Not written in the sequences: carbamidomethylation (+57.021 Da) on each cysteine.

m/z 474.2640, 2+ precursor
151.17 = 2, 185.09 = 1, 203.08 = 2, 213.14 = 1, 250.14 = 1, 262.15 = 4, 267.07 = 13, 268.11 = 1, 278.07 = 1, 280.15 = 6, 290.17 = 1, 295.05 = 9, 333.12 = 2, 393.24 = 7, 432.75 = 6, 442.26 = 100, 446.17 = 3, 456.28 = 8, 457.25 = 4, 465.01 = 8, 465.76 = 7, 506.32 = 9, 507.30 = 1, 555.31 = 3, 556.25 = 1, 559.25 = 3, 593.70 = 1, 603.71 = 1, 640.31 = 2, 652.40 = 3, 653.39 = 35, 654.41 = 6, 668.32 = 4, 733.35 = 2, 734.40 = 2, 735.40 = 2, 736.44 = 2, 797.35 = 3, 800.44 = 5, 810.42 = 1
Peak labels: 280.15 (y2) | 393.24 (y3) | 506.32 (y4) | 653.39 (y5) | 800.44 (y6) | 295.05 (b2) | 442.26 (b3) | 555.31 (b4) | 668.32 (b5) | 797.35 (b6) | 262.15 (y2-H2O) | 267.07 (a2) | 507.30 (y4 M+1) | 556.25 (b4 M+1) | 654.41 (y5 M+1)
Possible sequences:
* M(ox)FFLIEK(+4) (99%)
PTMs: oxidation on M1 and a SILAC label on K7
Molecular formula: C46H66[2H]4N8O11S
Precursor error: -0.1 ppm
Matched intensity: 75%
Bonds covered: 6 of 6
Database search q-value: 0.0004
From protein: Interferon-induced GTP-binding protein Mx2 (MX2, P20592)
Protein positions: 419-425
Protein's organism: Homo sapiens
Neutral mass: 946.513 Da
Residues whose order the peaks leave open: none

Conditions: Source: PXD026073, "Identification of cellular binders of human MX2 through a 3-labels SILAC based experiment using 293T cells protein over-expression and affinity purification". Species: Homo sapiens. Sample details: strain: 293T; material: cell lysate; extract: streptavidin affinity purification. The peptides come from proteins digested with trypsin. Recorded on LTQ Orbitrap Velos. Fragments were measured at unit resolution, so match them within 0.5 m/z.